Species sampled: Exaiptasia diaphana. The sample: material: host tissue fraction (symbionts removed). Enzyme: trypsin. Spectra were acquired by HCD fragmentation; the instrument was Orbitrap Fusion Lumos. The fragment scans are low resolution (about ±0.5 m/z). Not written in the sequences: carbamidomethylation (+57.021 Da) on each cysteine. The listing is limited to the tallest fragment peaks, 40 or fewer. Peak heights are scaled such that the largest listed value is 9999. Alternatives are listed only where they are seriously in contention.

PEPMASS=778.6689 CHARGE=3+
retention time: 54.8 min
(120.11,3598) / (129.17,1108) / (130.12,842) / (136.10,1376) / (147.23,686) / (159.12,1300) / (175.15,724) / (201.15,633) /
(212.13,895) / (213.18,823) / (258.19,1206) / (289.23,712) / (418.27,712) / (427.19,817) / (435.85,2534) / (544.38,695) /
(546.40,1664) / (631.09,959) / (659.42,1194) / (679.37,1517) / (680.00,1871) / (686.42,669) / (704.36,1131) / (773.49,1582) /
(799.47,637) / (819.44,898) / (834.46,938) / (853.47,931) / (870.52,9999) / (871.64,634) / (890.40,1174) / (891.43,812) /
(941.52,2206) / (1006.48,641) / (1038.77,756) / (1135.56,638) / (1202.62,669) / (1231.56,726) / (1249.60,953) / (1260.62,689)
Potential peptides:
  GGSVGCVSLCPPSWADCGPNEK - 90%
Mods: only the fixed ones | Calculated mass: 2332.9875 Da | Precursor mass error: -1.1 ppm | Matched intensity: 24% | Bond coverage: 6 of 21 | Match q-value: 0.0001 | Organism: Exaiptasia diaphana | Measured neutral mass: 2332.985 Da | Residues whose order the peaks leave open: G1-C10, P12-W14, D16-C17, G18-E21
Marked peaks:
y1-18	129.17
y1	147.23
imm W	159.12
y2-18	258.19
y5	544.38
y11^2	631.09
y12^2	679.37
y6 or b8	704.36
b9-18	799.47
y7	819.44
y8	890.40
y8 iso1	891.43
y11	1260.62